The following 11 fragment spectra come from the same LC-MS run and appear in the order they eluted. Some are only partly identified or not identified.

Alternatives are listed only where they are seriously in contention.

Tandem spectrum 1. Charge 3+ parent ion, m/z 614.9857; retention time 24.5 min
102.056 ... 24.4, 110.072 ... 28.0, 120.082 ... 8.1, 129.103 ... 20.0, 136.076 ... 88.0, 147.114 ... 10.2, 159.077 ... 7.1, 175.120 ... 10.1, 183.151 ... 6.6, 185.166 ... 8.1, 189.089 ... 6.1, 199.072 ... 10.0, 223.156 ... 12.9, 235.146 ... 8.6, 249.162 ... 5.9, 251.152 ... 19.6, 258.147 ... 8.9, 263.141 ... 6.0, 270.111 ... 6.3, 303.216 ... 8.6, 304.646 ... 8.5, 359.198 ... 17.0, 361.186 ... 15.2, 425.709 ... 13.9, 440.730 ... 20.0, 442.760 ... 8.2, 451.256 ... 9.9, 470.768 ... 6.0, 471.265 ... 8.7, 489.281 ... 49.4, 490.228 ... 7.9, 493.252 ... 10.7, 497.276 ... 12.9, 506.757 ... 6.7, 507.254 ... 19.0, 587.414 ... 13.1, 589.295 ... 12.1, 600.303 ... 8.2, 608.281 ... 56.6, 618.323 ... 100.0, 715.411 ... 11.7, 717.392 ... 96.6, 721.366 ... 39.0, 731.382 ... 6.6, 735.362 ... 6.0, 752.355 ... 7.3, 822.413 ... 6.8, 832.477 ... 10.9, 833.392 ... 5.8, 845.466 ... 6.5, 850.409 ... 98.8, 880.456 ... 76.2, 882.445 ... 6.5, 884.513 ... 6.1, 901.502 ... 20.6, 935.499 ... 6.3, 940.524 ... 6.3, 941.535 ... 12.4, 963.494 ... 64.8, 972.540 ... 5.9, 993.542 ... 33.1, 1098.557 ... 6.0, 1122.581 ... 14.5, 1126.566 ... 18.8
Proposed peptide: none found

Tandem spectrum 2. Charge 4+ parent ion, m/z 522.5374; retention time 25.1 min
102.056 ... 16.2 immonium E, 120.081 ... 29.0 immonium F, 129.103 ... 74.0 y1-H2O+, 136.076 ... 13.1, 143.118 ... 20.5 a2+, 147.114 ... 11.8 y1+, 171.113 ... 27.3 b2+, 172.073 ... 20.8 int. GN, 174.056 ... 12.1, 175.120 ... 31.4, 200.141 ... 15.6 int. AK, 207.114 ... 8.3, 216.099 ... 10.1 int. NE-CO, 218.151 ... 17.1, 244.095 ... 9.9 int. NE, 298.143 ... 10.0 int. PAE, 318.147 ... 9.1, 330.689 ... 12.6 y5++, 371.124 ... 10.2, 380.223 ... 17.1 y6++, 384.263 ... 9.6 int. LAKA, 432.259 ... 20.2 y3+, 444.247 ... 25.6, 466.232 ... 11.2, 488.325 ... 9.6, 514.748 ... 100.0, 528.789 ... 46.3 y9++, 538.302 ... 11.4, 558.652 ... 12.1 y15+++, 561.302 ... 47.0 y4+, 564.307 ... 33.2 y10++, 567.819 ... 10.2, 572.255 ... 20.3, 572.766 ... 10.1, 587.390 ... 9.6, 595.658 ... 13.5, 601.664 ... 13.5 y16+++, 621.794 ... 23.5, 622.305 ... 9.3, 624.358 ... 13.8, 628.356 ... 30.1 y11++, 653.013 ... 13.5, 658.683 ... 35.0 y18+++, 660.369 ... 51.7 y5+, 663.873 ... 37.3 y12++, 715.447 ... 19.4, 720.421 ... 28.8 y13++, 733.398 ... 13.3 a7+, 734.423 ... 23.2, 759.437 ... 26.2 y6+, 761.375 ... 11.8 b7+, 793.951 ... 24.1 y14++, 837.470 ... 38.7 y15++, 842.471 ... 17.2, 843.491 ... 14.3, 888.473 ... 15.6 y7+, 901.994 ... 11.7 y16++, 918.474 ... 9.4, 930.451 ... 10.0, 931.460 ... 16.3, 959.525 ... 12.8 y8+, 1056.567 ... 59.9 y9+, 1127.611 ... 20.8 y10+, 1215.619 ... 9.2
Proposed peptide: LGNESFLAKAPAEVVEK[Formyl]EK
How sure: 70%
Lower-ranked matches: none found

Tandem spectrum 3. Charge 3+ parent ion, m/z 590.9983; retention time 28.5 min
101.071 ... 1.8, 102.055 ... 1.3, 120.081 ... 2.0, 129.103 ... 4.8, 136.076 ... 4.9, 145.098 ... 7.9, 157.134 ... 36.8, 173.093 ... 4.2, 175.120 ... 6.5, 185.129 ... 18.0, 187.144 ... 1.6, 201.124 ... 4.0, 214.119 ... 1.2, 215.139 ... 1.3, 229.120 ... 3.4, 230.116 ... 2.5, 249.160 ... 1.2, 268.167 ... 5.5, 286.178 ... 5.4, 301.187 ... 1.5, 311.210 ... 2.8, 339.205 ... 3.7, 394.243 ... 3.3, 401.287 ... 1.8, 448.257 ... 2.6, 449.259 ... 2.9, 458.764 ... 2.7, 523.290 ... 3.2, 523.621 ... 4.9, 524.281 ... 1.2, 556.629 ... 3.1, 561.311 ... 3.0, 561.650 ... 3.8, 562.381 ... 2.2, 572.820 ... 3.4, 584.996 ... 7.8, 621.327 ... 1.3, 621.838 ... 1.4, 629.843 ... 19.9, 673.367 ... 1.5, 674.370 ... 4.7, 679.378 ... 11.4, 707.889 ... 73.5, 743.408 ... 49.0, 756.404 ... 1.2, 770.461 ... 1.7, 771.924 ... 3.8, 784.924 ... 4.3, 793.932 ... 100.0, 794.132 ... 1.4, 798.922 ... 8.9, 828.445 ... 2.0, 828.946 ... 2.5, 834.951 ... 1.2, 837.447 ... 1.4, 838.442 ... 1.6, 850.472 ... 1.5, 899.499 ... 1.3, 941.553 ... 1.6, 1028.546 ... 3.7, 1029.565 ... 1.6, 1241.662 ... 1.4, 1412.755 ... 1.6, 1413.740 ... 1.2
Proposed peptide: not identified

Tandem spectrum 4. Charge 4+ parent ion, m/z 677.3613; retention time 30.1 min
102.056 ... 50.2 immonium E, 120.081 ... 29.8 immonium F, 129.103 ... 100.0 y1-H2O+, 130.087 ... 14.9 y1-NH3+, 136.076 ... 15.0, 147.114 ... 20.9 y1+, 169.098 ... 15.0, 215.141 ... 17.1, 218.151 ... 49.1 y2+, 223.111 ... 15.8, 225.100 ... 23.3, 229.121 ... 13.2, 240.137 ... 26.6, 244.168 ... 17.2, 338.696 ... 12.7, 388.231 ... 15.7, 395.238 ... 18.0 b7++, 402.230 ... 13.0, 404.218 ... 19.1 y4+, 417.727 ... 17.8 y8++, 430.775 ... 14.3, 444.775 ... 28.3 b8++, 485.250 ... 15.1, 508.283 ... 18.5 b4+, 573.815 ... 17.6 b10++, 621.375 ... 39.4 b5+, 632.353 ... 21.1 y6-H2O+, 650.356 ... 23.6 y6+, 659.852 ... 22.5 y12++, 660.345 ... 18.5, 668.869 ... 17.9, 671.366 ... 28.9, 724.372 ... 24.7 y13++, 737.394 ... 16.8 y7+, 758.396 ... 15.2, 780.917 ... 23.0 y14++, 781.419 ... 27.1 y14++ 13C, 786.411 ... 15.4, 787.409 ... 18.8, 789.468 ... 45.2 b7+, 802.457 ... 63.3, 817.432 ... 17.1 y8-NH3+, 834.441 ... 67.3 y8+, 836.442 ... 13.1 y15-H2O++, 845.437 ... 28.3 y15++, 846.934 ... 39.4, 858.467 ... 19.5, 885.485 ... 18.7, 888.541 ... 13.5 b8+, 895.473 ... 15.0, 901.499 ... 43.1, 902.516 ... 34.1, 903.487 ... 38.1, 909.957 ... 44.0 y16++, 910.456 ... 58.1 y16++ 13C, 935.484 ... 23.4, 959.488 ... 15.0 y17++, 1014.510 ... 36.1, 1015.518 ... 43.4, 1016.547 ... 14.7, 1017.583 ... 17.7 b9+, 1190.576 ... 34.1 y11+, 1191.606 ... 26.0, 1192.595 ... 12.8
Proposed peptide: IKHEIPAVEELEKGPW[Oxidation]PSFVADAK
How sure: 65%
Lower-ranked matches: IKHEIPAVEELEKGP[Oxidation]WPSFVADAK (10%)
Localization is not certain.

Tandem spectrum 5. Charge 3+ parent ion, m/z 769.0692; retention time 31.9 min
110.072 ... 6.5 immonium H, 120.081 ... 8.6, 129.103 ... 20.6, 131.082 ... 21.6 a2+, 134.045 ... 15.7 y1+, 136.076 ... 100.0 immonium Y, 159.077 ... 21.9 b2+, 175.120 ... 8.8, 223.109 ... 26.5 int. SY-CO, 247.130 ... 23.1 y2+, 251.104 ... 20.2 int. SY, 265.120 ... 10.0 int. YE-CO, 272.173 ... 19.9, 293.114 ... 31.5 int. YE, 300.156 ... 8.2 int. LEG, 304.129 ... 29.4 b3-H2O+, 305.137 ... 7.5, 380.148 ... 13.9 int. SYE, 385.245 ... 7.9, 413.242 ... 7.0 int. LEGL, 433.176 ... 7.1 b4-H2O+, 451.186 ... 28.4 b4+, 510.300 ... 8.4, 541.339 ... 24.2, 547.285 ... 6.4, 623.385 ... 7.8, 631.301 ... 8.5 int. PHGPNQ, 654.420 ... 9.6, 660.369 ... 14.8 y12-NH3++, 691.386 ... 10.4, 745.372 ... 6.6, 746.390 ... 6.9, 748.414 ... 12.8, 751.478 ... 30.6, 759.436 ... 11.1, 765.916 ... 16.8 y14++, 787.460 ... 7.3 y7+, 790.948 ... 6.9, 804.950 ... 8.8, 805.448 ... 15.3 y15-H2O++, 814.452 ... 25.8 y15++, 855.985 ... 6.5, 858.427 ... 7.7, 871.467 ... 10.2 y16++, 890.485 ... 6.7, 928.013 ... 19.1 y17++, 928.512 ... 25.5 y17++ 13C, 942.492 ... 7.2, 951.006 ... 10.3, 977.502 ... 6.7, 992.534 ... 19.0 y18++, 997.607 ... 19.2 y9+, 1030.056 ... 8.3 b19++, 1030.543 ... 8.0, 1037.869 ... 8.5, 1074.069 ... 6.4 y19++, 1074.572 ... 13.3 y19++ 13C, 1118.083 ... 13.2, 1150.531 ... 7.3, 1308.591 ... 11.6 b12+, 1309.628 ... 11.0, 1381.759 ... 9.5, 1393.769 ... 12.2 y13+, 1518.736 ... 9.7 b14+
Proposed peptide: ASYEINPHGPNQPIKLEGLID
How sure: 99%
Lower-ranked matches: none found

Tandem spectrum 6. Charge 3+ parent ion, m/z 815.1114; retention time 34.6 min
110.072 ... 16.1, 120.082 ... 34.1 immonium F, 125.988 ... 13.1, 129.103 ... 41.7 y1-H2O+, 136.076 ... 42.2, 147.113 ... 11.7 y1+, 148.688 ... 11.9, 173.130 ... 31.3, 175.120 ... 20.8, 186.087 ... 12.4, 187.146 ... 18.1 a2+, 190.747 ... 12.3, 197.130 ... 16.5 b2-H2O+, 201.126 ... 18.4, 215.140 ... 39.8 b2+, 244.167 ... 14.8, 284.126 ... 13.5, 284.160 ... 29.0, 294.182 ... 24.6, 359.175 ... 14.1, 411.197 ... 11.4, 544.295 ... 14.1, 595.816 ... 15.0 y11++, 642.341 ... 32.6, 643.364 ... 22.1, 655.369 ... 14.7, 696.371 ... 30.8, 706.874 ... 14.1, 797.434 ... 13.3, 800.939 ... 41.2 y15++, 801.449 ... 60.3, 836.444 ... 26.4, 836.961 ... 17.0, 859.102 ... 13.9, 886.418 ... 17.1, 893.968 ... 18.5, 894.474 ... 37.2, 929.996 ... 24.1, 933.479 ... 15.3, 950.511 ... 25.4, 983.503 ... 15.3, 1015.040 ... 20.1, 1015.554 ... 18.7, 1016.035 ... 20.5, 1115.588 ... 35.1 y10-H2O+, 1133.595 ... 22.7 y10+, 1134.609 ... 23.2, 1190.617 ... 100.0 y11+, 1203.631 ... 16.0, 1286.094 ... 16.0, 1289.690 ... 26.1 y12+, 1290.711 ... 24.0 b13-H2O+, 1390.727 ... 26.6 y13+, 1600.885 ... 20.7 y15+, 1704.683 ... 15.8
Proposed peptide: ITAIDIDVPITVGPAFEGESIRK via the M+2 peak
How sure: 90%
Lower-ranked matches: none found

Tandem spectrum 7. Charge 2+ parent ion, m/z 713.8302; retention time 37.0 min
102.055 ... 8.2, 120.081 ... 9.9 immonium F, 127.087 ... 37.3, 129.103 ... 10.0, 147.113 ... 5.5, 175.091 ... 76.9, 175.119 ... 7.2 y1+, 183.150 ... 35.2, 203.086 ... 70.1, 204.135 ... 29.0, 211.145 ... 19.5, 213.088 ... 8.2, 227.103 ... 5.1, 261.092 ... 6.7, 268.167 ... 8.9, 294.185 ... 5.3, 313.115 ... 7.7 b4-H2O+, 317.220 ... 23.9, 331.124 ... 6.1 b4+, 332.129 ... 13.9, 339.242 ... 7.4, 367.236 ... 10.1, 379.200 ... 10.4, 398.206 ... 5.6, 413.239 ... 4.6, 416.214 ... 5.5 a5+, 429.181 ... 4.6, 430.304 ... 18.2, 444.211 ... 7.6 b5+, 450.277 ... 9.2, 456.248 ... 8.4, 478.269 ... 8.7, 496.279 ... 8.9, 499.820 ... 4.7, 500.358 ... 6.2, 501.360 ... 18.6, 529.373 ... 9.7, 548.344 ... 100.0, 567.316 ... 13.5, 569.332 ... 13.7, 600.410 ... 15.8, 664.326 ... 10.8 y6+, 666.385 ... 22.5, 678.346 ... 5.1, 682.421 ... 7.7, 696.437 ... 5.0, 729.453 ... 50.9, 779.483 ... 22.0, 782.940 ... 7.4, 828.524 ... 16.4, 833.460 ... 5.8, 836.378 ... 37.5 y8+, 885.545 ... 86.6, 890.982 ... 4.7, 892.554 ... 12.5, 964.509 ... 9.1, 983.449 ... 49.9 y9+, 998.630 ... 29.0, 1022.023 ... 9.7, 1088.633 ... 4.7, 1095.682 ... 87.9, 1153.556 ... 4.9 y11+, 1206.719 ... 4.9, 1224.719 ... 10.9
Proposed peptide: GDTGLFGDMAMVGR
How sure: 90%
Lower-ranked matches: none found

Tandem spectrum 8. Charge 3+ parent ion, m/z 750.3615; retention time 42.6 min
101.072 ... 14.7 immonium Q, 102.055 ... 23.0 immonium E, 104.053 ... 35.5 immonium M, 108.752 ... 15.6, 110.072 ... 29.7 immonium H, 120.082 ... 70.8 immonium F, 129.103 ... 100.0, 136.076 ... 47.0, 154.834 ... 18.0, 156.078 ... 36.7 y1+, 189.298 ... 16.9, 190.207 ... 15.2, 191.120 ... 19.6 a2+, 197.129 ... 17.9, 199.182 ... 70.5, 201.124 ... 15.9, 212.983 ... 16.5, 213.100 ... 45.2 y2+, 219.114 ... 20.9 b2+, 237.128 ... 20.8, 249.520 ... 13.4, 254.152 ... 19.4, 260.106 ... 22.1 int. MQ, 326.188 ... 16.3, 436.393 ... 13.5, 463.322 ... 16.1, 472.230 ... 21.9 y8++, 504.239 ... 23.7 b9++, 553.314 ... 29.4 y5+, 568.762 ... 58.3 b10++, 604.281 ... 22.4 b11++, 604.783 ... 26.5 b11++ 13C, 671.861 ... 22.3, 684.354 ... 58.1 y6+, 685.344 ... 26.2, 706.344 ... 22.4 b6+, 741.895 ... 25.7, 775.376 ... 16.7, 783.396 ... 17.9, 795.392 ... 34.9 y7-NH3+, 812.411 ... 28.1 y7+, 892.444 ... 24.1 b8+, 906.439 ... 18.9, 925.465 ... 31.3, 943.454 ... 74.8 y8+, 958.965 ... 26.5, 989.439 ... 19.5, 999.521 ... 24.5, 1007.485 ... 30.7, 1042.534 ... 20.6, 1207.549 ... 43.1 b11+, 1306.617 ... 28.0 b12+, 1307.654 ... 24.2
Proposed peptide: FAMKPMSVDEAVMQMNLLGH
How sure: 99%
Lower-ranked matches: none found

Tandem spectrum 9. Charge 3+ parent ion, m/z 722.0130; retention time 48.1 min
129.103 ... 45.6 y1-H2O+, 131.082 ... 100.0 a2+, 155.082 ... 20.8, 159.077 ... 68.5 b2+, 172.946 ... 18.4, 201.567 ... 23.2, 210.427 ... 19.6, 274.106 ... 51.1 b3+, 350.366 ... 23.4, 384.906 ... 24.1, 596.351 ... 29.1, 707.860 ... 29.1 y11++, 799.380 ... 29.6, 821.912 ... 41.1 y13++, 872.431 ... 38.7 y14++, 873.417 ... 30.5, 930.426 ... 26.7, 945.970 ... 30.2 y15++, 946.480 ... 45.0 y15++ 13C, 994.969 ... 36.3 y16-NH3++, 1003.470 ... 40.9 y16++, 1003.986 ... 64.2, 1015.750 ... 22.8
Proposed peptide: SADFTLDDFLEQLQEVKK with a calcium ion in place of two protons (+37.947 Da) (unlocalised)
How sure: 40%
Lower-ranked matches: none found

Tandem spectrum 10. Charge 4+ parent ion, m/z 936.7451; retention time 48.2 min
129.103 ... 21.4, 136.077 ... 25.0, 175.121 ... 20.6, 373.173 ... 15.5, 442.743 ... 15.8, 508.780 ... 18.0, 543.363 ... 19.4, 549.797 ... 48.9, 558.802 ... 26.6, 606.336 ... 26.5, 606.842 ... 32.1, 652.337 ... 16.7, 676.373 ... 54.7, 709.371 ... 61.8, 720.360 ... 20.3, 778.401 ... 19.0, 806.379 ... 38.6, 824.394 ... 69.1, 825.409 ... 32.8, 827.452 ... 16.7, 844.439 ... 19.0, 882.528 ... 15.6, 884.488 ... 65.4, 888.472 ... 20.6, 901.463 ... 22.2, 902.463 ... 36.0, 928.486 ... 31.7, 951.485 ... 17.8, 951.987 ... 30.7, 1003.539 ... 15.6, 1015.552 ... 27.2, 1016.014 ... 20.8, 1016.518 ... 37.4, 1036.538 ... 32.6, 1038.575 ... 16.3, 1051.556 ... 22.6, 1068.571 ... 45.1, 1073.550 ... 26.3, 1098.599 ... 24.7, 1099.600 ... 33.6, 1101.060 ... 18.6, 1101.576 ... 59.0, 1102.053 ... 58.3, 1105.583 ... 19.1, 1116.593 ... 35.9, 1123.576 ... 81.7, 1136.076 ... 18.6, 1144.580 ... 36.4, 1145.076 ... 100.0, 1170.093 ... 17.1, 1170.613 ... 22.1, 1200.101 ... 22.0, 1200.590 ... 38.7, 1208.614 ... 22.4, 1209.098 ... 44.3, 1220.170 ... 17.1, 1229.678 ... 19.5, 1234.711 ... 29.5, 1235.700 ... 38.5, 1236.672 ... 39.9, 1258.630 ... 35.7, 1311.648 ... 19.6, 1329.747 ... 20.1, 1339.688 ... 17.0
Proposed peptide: no reliable match

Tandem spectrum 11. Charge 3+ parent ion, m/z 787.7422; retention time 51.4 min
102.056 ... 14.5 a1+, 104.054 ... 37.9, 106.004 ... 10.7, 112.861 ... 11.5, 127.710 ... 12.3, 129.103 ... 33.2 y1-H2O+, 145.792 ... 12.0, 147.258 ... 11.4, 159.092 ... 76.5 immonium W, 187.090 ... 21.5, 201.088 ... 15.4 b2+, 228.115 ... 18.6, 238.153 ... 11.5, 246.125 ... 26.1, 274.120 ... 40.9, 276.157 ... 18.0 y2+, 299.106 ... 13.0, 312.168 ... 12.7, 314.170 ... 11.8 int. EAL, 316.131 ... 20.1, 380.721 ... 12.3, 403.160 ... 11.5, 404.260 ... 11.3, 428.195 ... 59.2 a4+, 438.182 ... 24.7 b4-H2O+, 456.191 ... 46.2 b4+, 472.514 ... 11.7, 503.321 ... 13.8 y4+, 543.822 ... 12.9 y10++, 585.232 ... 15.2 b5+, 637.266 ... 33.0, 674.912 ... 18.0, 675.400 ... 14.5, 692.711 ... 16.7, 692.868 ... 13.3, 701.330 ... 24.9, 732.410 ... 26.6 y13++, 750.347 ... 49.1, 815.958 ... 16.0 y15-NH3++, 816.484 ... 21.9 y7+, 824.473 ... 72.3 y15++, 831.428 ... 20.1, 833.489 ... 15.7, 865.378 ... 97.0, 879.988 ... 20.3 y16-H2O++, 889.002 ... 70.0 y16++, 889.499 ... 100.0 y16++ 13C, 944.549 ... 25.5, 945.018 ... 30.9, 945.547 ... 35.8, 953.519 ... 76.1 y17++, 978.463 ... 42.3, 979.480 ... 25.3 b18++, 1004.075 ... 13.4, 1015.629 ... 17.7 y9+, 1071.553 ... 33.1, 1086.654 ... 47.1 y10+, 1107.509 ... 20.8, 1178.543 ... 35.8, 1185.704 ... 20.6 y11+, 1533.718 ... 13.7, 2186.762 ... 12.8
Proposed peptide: EAS[Dehydrated]WEEALDYVAAKLAEVKEK
How sure: 80%
Lower-ranked matches: none found

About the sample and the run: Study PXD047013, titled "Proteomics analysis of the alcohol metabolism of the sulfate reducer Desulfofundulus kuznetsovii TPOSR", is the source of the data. Taxon: Desulfofundulus sp. TPOSR. Sample details: strain: TPOSR (DSM 110707); genome: GCF_011393055.1; material: cells; treatment: lactate (20 mM) as electron donor; time: mid-exponential phase. Enzymatic digestion was performed using trypsin. These are HCD spectra acquired on Orbitrap Exploris 480.